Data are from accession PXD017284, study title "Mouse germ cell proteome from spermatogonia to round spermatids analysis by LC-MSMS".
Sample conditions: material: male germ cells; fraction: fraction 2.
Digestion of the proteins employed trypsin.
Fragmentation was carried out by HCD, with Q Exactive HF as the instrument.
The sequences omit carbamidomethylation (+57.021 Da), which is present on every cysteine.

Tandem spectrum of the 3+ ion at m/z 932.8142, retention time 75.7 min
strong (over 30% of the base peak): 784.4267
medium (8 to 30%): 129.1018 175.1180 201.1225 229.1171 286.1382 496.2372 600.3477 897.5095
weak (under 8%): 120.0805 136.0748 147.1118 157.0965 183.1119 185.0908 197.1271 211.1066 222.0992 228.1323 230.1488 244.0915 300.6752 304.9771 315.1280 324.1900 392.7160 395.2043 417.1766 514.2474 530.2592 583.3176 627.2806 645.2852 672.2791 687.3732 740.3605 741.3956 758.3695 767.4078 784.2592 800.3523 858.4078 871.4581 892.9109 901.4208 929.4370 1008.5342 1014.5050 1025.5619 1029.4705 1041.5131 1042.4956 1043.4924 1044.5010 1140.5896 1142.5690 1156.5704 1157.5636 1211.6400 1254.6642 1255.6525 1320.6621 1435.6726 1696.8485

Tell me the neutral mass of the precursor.
Applying (m/z − 1.00728) × 3 yields 2795.421 Da.

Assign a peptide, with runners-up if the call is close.
EVLGDMLLTKPTEASADQLPSPSQLR, probability 0.99

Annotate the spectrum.
175.1180 is y_1 | 600.3477 is y_5 | 300.6752 is y_5^2 | 687.3732 is y_6 | 784.4267 is y_7 | 392.7160 is y_7^2 | 897.5095 is y_8 | 1025.5619 is y_9 | 1140.5896 is y_10 | 1211.6400 is y_11 | 1696.8485 is y_16 | 229.1171 is b_2 | 514.2474 is b_5 | 645.2852 is b_6 | 758.3695 is b_7 | 871.4581 is b_8 | 583.3176 is y_5-17 | 767.4078 is y_7-17 | 1008.5342 is y_9-17 | 211.1066 is b_2-18 | 324.1900 is b_3-18 | 496.2372 is b_5-18 | 627.2806 is b_6-18 | 740.3605 is b_7-18 | 201.1225 is a_2 | 157.0965 is int. PS-28 | 185.0908 is int. PS | 230.1488 is int. TK | 244.0915 is int. DQ | 286.1382 is int. LGD | 315.1280 is int. ADQ | 417.1766 is int. LGDM